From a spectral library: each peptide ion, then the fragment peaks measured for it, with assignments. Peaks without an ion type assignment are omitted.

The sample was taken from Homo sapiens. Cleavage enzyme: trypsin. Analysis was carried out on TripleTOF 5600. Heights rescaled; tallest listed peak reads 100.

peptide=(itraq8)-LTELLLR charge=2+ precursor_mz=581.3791
175.121	100	y1
401.285	21	y3
418.296	88	b1
491.341	28	a2
501.328	28	b2-H2O
514.374	28	y4
519.337	65	b2
643.422	44	y5
648.388	23	b3
761.474	58	b4
Certainty: 0.95

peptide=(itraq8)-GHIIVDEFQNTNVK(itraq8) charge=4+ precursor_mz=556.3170
110.071	33	Imm-H
216.097	12	int NT
245.074	8	int DE
250.148	29	b2++
276.135	6	int FQ
344.145	7	int VDE
362.231	40	b1
451.316	100	y1
471.293	33	a2
499.293	91	b2
550.385	22	y2
584.378	6	a3
612.376	34	b3
647.396	8	y3-NH3
664.421	15	y3
725.464	54	b4
824.528	9	b5
939.555	8	b6
1040.597	6	a7
1068.599	23	b7
Certainty: 0.99

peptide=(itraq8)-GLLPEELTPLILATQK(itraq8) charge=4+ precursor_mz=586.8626
183.150	26	int LP-CO
199.108	20	int TP
199.180	6	int LL-CO
211.144	36	int LP
227.103	30	int PE
227.174	5	int LL
305.213	7	whole tag
324.227	18	int LLP
356.143	29	int PEE
362.233	59	b1
447.323	43	a2
451.316	46	y1
475.313	100	b2
560.406	16	a3
562.356	18	y2-NH3
570.277	11	int PEELT
579.366	16	y2
667.324	4	int PEELTP
680.418	29	y3
733.443	11	y4-H2O
751.461	16	y4
814.494	8	b5
846.530	7	y5-H2O
864.549	9	y5
1139.644	5	b8-H2O
1157.670	4	b8
1187.755	5	y8
Certainty: 0.99

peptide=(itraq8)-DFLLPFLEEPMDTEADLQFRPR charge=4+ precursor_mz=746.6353
217.083	3	int DT
217.135	48	int PF-CO
245.130	41	int PF
255.145	3	y2-NH3
261.160	4	int FL
272.173	12	y2
344.129	7	int PMD
358.212	10	int LPF
420.240	70	b1
487.259	8	int PFLE
501.784	3	y8++
539.311	23	a2
558.325	3	y4-NH3
567.308	68	b2
616.295	6	int PFLEE
652.397	16	a3
680.388	100	b3
686.370	3	y5-NH3
765.480	9	a4
793.477	46	b4
799.450	4	y6-NH3
816.485	9	y6
908.427	3	y15-H2O++
1037.593	10	b6
1047.497	4	y17++
1232.635	2	y10
1347.667	5	y11
1575.757	18	y13
1686.785	3	y14-H2O
1704.791	5	y14
1833.874	4	y15
1946.943	7	y16
2191.042	7	y18
Certainty: 0.99